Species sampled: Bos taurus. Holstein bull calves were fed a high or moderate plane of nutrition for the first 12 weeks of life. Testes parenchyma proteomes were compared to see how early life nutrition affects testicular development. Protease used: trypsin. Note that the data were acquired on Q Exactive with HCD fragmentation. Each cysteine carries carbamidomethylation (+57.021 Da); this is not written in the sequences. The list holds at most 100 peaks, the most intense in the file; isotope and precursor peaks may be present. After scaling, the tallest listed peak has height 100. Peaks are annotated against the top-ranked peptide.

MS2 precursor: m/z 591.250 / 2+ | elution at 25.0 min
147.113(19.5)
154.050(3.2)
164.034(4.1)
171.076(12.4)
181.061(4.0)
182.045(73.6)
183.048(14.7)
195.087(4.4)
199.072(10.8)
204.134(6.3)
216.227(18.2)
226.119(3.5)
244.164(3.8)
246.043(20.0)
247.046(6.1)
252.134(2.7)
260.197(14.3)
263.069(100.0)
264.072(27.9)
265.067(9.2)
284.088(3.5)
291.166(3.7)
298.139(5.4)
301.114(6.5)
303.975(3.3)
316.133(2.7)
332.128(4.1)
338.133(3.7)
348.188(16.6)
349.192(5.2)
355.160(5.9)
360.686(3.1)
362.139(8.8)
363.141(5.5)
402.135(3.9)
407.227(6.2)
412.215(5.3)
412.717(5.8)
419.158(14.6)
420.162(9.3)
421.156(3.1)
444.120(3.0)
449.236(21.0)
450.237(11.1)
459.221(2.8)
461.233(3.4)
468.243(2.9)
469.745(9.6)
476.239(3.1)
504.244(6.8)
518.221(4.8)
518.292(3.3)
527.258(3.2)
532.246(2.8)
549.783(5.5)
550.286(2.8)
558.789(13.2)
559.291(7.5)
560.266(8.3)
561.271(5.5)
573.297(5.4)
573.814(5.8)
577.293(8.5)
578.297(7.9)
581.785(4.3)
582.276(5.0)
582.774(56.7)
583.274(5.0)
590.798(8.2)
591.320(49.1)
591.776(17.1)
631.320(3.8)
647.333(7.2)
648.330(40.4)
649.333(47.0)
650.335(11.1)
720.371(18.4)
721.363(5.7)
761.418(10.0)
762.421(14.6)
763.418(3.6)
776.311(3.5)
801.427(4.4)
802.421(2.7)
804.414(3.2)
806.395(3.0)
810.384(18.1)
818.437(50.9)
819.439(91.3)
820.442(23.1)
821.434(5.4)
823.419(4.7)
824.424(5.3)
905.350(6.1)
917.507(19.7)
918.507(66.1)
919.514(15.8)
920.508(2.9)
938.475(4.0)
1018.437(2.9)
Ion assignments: y1 147.113 | y3 348.188 | y6 720.371 | y6^2 360.686 | y4-NH3 459.221 | b3-H2O 284.088 | b4-H2O 444.120 | y3 M+1 349.192
Candidate peptides:
1) EGDCPFQSNK (prob. 0.90)
PTMs: only the fixed ones; Formula: C48H72N14O19S; Monoisotopic mass: 1180.4819 Da; Matched intensity: 6%; Bond coverage: 3 of 9; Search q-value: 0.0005
Further peaks fit a co-eluting peptide: DM(ox)VGIAQTGSGK (2+), giving y2 204.134 | b2 263.069 | y3 291.166 | b3 362.139 | b4 419.158 | y5 449.236 | b5 532.246 | y6 577.293 | y7 648.330 | y8 761.418 | y9 818.437 | y10 917.507